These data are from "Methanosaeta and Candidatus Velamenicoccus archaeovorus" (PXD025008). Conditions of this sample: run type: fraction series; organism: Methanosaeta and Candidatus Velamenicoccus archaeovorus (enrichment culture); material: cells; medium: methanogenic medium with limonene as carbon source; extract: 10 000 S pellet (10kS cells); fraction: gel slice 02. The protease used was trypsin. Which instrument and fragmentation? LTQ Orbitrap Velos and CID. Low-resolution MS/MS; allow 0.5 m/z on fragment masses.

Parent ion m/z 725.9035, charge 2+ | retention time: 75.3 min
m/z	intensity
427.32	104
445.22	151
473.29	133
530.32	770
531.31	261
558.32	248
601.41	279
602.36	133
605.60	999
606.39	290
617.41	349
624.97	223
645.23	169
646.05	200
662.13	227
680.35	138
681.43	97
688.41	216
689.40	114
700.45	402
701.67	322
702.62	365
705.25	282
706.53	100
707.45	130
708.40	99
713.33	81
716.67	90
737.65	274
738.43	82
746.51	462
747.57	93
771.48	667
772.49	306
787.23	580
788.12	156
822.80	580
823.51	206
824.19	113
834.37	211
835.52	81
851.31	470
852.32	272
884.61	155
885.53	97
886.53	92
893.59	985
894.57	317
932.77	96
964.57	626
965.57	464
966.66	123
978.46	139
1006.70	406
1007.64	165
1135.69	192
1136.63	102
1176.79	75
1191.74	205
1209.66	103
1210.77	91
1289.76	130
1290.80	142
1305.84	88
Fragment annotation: b4-H2O at 427.32, b4 at 445.22, a5 at 530.32, b5 at 558.32, y5 at 617.41, y10^2 at 624.97, b6 at 705.25, y6 at 746.51, y6 13C at 747.57, b7 at 834.37, b7 13C at 835.52, y7 at 893.59, y7 13C at 894.57, y8 at 1006.70, y8 13C at 1007.64, y9 at 1135.69, y9 13C at 1136.63, b10 at 1191.74
Plausible peptides:
1) MALELFEPFIIK (99%)
Chemical formula: C71H111N13O17S
Error: -1.2 ppm
Backbone bonds with an ion: 7 of 11
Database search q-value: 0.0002